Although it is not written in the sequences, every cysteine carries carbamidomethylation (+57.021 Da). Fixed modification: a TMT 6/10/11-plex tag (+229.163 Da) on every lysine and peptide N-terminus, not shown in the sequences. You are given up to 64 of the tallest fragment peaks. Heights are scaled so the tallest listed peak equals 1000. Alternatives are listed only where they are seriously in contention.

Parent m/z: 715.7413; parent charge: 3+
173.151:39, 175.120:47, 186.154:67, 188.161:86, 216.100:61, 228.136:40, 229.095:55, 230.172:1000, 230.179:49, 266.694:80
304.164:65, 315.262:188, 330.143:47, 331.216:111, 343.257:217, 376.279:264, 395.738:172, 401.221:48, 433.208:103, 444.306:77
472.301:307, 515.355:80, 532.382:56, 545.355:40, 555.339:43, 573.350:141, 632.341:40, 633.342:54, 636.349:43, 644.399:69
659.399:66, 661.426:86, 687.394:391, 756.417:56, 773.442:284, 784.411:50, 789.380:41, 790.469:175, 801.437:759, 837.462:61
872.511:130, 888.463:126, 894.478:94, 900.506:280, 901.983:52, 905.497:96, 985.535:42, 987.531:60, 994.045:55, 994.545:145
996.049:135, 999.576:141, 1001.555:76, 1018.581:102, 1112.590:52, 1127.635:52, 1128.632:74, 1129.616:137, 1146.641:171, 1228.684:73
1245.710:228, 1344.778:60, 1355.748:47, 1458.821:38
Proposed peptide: LETNNVVQLDEERK
Match confidence: firm
Mods: only the fixed ones | Precursor error: +8.3 ppm | Matched intensity: 84% | Cleavages seen: 13 of 13 | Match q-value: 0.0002 | Protein: Band 7 protein (Dhaf_0786, B8FWW4) | Taxon: Desulfitobacterium hafniense | Order not fixed by the main ion series: none
Ions assigned:
y1	376.279
y2	532.382
y2²⁺	266.694
y3	661.426
y3²⁺	331.216
y4	790.469
y4²⁺	395.738
y5	905.497
y6	1018.581
y7	1146.641
y8	1245.710
y9	1344.778
y10	1458.821
y12²⁺	837.462
y13²⁺	901.983
b1	343.257
b2	472.301
b3	573.350
b4	687.394
b5	801.437
b6	900.506
b7	999.576
b8	1127.635
b10	1355.748
y2-NH3	515.355
y3-NH3	644.399
y4-NH3	773.442
y5-NH3	888.463
y6-NH3	1001.555
y7-H2O	1128.632
y7-NH3	1129.616
y8-NH3	1228.684
b3-H2O	555.339
b5-NH3	784.411
a1	315.262
a2	444.306
a3	545.355
a4	659.399
a6	872.511
TN internal	216.100
VQ internal	228.136
NN internal	229.095
TNN internal	330.143
cleaved tag	230.172

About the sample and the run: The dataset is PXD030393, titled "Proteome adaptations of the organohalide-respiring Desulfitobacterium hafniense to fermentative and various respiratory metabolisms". The sample was prepared from Desulfitobacterium hafniense DCB-2. Experimental condition: strain: DCB-2; material: cells; extract: OFF-Gel peptide fraction; fraction: 02. For digestion, trypsin was used. Mass spectrometer: Orbitrap Fusion Lumos. Fragmentation method: HCD.